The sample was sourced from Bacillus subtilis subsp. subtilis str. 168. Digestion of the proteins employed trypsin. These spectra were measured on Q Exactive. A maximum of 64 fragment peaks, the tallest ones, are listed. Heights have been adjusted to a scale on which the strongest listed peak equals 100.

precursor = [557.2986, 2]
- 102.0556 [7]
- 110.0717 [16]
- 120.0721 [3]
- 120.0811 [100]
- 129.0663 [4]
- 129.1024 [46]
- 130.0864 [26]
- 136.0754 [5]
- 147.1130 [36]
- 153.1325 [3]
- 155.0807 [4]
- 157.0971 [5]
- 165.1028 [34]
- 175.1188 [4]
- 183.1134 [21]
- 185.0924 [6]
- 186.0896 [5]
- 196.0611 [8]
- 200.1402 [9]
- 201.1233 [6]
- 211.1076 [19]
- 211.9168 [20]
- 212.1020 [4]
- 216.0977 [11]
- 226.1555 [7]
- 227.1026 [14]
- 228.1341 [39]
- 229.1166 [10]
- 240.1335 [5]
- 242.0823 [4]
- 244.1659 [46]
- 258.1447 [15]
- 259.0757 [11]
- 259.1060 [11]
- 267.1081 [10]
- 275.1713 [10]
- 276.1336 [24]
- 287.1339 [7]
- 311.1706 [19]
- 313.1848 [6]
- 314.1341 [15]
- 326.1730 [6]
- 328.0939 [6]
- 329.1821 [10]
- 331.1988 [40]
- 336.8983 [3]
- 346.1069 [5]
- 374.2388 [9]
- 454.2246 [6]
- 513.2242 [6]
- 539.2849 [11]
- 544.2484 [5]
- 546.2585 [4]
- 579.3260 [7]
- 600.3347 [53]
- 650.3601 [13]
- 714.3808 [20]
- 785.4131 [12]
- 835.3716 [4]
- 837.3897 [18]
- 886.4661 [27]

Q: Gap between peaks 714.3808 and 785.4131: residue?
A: Subtraction gives 71.0323, which matches the residue mass of alanine (A) (71.0371).

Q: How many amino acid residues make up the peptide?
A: It contains 10 residues.

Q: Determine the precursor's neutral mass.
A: Multiplying (m/z − 1.00728) by 2 gives a neutral mass of 1112.583 Da.

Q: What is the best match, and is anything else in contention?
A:
- LNTANPEVQK, probability 99%

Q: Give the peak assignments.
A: y5 (600.3347), y1-H2O (129.1024), b2 (228.1341), y1 (147.1130), y8 (886.4661), y1-NH3 (130.0864), y6 (714.3808), b3-H2O (311.1706), b2-NH3 (211.1076), y2-NH3 (258.1447), y7 (785.4131), y2 (275.1713), b3 (329.1821), a2 (200.1402), y3 (374.2388), int NTA (287.1339), imm. E (102.0556), int PEV (326.1730)

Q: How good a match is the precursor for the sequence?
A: theoretical_mz=557.2986; error=+0.1 ppm.

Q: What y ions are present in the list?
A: y1, y2, y3, y5, y6, y7 and y8.

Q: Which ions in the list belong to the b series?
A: b2 and b3.

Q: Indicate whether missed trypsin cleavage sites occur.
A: None were missed.